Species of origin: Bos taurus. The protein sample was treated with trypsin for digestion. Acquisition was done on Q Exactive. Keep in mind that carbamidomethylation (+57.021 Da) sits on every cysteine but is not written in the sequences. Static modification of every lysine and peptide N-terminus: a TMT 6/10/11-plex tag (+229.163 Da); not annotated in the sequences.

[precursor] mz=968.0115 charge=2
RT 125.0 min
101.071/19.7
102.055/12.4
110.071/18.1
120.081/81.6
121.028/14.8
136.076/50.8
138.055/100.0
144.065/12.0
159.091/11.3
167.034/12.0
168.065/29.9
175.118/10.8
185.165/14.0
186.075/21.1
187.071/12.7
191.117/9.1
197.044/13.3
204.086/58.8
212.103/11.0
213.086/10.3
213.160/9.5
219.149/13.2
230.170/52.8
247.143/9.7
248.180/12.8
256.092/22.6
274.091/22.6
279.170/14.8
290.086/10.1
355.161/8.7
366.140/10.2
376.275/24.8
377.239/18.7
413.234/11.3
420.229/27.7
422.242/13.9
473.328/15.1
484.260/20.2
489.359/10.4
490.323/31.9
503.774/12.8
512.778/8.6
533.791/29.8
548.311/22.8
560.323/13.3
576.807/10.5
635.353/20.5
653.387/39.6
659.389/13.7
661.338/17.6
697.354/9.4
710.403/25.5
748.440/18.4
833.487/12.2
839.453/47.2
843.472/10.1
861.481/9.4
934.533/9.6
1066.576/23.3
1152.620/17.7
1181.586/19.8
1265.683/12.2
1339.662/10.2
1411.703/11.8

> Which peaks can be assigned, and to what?
m/z 120.08: immonium F
m/z 230.17: tag ion
m/z 136.08: immonium Y
m/z 839.45: b5
m/z 653.39: b3
m/z 490.32: b2
m/z 710.40: b4
m/z 1066.58: b7
m/z 1181.59: b8
m/z 101.07: immonium Q
m/z 377.24: b1
m/z 279.17: y2
m/z 102.06: immonium E
m/z 1339.66: b10

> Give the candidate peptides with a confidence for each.
1. FLYGEQVDGTAFVIF: 99%

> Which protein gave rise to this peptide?
Complement C3 (C3, Q2UVX4), residues 258 to 272.

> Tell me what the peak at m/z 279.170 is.
The peak at m/z 279.170 comes from y2, that is, the last 2 residues (IF), charge 1+.

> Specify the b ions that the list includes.
b1, b2, b3, b4, b5, b7, b8 and b10.

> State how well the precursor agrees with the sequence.
Using the theoretical m/z of 968.0087, one obtains an error of +2.9 ppm.